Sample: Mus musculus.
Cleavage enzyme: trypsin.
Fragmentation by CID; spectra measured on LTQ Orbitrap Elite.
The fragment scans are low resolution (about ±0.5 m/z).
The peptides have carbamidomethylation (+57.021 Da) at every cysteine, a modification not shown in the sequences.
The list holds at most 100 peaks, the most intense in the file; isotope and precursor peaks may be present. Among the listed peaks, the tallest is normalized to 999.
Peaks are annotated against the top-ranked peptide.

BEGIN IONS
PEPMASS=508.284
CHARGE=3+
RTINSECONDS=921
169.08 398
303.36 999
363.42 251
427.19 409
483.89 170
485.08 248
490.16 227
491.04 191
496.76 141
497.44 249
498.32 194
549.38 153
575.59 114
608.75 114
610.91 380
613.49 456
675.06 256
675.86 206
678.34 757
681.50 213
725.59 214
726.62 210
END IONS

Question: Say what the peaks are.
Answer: 303.36 y2, 678.34 y11(2+), 613.49 y10(2+), 427.19 b4, 169.08 b2, 610.91 b11(2+), 675.06 b12(2+), 363.42 y6(2+), 725.59 y6

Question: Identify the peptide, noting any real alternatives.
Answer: APEESKRPVPEKR - very high, 99%

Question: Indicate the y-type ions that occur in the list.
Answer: y2, y6, y10 and y11.